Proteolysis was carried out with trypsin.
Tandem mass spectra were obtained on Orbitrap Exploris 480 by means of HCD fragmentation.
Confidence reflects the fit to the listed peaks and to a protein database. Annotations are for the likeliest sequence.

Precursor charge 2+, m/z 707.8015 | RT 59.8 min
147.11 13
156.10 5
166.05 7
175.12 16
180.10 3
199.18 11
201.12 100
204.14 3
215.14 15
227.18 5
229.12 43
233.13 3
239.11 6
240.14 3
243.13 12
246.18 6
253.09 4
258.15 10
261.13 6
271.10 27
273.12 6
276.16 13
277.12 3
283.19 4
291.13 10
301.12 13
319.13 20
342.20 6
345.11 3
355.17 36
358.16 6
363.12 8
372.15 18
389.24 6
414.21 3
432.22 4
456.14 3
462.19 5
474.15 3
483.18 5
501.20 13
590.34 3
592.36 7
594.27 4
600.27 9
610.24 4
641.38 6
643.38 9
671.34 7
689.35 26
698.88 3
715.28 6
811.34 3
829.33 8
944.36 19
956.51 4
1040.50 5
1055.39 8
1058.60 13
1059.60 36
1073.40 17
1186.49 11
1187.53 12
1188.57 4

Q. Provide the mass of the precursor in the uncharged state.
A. 1413.588 Da. Working: subtract the proton mass 1.00728 from the m/z, then multiply by 2.

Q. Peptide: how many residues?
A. The peptide has 12 residues.

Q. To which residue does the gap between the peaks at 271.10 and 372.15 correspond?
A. The residue mass of threonine (T) is 101.05, which matches the gap of 101.05.

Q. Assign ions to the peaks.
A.
y2+ +HD	271.10
y3+ +T	372.15
y4+ +E	501.20
y5+ +V	600.27
y6+ +D	715.28
y7+ +N	829.33
y8+ +D	944.36
y9+ +E	1073.40
y10+ +L	1186.49
b2+ +DI	229.12
b3+ +L	342.20
y2-H2O+	253.09
y4-H2O+	483.18
y9-H2O+	1055.39
a2+	201.12
int. IL-CO	199.18
int. LE-CO	215.14
int. IL	227.18
int. TH	239.11
int. LE	243.13
int. LED	358.16
int. EDND	474.15

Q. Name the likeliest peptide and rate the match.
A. DILEDNDVETHD
Confidence in the match: 0.99

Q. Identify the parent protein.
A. N-acetylneuraminate lyase (A0A8R2R4A2), residues 318 to 329; number of other genes with the same peptide: 1.

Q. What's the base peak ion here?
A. m/z 201.12 is labelled a2+, which refers to the first 2 residues (DI), charge 1+, minus CO.

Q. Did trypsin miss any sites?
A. No missed sites.